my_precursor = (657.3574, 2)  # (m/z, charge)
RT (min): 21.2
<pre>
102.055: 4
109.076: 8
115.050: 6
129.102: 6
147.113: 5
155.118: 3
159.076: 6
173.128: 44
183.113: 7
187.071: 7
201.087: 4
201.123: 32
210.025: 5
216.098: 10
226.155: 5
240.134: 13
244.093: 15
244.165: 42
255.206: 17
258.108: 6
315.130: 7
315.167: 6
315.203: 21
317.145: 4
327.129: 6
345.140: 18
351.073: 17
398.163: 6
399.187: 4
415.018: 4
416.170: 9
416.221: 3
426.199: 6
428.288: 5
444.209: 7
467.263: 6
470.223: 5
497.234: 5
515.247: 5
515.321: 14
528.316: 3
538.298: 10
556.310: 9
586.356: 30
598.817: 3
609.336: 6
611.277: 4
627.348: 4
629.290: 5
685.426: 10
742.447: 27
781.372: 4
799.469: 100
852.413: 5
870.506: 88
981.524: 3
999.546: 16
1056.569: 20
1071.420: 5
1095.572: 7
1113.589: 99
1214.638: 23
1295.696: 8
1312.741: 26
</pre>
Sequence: VTGGEAGGVASLAPK (99%)
Mods: none; Elemental formula: C56H96N16O20; Monoisotopic mass: 1312.6987 Da; Precursor mass error: +1.2 ppm; Explained intensity: 80%; Protein: Ribosomal protein L11, domain containing protein (ACA1_094680, L8GJF0); Residues: 17-31; Species: Acanthamoeba castellanii; Precursor neutral mass: 1312.700 Da
Identified fragments:
<pre>
102.055: 4 (imm. E)
109.076: 8 (n/a)
115.050: 6 (int(GG))
129.102: 6 (y1-H2O)
147.113: 5 (y1)
155.118: 3 (n/a)
159.076: 6 (int(TG))
173.128: 44 (a2)
183.113: 7 (b2-H2O)
187.071: 7 (int(GE))
201.087: 4 (int(EA))
201.123: 32 (b2)
210.025: 5 (n/a)
216.098: 10 (int(TGG))
226.155: 5 (y2-H2O)
240.134: 13 (b3-H2O)
244.093: 15 (int(GGE))
244.165: 42 (y2)
255.206: 17 (n/a)
258.108: 6 (int(GEA))
315.130: 7 (int(GGEA))
315.167: 6 (b4)
315.203: 21 (y3)
317.145: 4 (n/a)
327.129: 6 (n/a)
345.140: 18 (int(TGGE))
351.073: 17 (n/a)
398.163: 6 (n/a)
399.187: 4 (n/a)
415.018: 4 (n/a)
416.170: 9 (n/a)
416.221: 3 (n/a)
426.199: 6 (b5-H2O)
428.288: 5 (y4)
444.209: 7 (b5)
467.263: 6 (n/a)
470.223: 5 (n/a)
497.234: 5 (b6-H2O)
515.247: 5 (b6)
515.321: 14 (y5)
528.316: 3 (n/a)
538.298: 10 (n/a)
556.310: 9 (n/a)
586.356: 30 (y6)
598.817: 3 (y14-H2O^2+)
609.336: 6 (n/a)
611.277: 4 (b8-H2O)
627.348: 4 (n/a)
629.290: 5 (b8)
685.426: 10 (y7)
742.447: 27 (y8)
781.372: 4 (n/a)
799.469: 100 (y9)
852.413: 5 (n/a)
870.506: 88 (y10)
981.524: 3 (n/a)
999.546: 16 (y11)
1056.569: 20 (y12)
1071.420: 5 (n/a)
1095.572: 7 (y13-H2O)
1113.589: 99 (y13)
1214.638: 23 (y14)
1295.696: 8 (n/a)
1312.741: 26 (n/a)
</pre>

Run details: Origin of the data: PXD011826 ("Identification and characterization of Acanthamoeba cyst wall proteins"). Source species: Acanthamoeba castellanii str. Neff. Conditions of this sample: strain: Neff; material: purified mature cyst walls. Digest: trypsin.